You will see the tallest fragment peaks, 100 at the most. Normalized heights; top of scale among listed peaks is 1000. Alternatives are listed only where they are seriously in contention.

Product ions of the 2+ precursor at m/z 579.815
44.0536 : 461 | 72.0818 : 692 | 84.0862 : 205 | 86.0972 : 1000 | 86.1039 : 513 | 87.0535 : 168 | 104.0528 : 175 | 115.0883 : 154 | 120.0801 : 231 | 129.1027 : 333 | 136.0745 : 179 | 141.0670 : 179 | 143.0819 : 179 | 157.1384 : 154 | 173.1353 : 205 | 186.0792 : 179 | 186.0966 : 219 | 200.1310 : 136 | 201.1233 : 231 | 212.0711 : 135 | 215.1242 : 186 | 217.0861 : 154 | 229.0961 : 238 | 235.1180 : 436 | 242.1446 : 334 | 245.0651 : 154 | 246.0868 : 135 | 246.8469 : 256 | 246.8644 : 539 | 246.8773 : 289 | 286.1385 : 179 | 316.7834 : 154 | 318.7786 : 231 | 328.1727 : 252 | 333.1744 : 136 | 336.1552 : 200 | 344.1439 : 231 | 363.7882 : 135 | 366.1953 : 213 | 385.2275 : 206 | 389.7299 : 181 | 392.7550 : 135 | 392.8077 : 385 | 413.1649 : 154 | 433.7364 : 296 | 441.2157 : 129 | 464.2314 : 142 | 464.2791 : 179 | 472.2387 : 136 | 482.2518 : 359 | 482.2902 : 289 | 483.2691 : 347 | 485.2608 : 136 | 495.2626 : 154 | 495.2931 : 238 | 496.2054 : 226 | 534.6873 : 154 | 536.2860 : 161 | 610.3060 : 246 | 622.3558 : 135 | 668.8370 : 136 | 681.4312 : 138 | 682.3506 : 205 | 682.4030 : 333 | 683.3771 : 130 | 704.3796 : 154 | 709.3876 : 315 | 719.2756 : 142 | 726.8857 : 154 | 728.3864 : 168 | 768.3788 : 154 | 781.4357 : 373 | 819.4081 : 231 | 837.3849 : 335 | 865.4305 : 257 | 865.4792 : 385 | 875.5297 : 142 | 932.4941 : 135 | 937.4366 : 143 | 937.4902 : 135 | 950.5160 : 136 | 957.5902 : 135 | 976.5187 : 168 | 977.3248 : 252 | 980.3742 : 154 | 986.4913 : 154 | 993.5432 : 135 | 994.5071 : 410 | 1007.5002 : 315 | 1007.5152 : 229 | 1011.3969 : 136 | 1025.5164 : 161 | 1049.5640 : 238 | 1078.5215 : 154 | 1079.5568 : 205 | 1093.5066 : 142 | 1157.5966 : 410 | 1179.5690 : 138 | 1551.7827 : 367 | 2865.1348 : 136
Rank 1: unknown

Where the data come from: Conditions of this sample: organism: Lactobacillus reuteri; strain: ATCC 23272; material: cell pellet; time: 60 h growth; medium: MRS broth, anaerobic. The proteins underwent trypsin digestion. Instrument for these spectra: TripleTOF 5600.